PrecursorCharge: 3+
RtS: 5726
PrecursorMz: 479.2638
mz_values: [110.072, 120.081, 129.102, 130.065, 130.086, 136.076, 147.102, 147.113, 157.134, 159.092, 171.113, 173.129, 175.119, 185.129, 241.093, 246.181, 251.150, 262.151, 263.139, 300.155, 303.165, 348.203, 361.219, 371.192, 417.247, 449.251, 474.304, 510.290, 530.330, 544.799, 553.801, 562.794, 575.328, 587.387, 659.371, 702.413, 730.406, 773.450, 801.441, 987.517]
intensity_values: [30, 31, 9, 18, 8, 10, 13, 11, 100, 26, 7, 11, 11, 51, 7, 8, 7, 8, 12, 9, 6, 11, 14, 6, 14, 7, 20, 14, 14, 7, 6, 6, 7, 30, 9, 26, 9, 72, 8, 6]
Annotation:
m/z 110.072: imm H
m/z 129.102: y1-H2O
m/z 130.086: y1-NH3
m/z 147.113: y1
m/z 159.092: imm W
m/z 171.113: a2
m/z 246.181: y2
m/z 300.155: internal ELG
m/z 348.203: internal PLH
m/z 417.247: y4
m/z 449.251: b4
m/z 530.330: y5
m/z 562.794: y10++
m/z 659.371: y6
m/z 730.406: y7
m/z 801.441: y8
m/z 987.517: y9
Best hit: TPLHWAAELGNVK
Certainty: 0.99
PTMs: none
Calculated monoisotopic mass: 1434.7619 Da
Explained intensity: 28%
Backbone bonds with an ion: 9 of 12
Source protein: Uncharacterized protein (CHLRE_09g407250v5, A8J7T3)
Location: 45-57
Organism: Chlamydomonas reinhardtii
Order not shown by the fragments: T1-L3, G10-N11
Likely co-fragmented peptide: ALADLLVSR/2 at m/z 479.29, with y1 175.119, b2 185.129, y2 262.151, y3 361.219, b4 371.192, y4 474.304, y5 587.387, y6 702.413, y7 773.450

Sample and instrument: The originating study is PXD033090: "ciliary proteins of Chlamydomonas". The sample material stems from Chlamydomonas reinhardtii. Cilia isolated by pH shock deciliation and sucrose gradient; RIPA lysis, acetone precipitation, reduction/alkylation, trypsin digestion in SDC; nano-LC C18 (EASY-nLC1200) on Q Exactive HF-X, DDA top 20 HCD; label-free quantification. Experimental condition: strain: 21gr (CC-1690, mt+); genotype: wild type; material: cilia. enzyme=trypsin. Which fragmentation method? HCD.